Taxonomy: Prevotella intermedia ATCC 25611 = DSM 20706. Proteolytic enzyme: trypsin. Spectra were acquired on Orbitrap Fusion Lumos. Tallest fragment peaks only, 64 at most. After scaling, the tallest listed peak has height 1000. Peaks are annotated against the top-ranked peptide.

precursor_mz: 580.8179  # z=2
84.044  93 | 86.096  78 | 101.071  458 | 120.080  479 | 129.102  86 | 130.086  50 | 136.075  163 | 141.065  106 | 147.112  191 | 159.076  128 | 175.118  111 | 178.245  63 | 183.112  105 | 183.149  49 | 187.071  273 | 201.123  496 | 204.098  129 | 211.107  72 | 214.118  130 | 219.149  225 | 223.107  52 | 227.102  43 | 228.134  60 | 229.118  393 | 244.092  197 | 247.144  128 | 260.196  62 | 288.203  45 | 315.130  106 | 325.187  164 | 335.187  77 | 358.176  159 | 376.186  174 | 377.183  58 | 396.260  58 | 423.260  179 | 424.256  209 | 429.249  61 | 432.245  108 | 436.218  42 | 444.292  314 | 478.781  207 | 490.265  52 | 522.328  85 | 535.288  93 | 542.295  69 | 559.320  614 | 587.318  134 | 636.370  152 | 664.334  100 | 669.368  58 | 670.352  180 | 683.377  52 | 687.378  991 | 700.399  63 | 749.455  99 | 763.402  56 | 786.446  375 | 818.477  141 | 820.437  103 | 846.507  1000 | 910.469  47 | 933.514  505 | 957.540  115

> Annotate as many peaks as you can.
846.507 [y7], 101.071 [Imm-Q], 187.071 [b2], 424.256 [int(PLNV)], 147.112 [y1], 423.260 [y3], 325.187 [int(PLN)], 136.075 [Imm-Y], 636.370 [y5], 587.318 [int(PLNVY)], 159.076 [a2], 957.540 [y8-NH3], 315.130 [b3], 749.455 [y6], 84.044 [Imm-Q-NH3], 129.102 [y1-H2O], 522.328 [y4], 86.096 [Imm-L/I], 700.399 [int(PLNVYL)], 260.196 [y2], 377.183 [int(NVY)], 490.265 [int(LNVY)], 130.086 [y1-NH3]

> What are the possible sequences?
ADQPLNVYLK
Chance of being right: 0.99
Probably mixed in: YSFVTMPTSK [z=2] - 432.245 [y4], 664.334 [y6], 763.402 [y7], 910.469 [y8]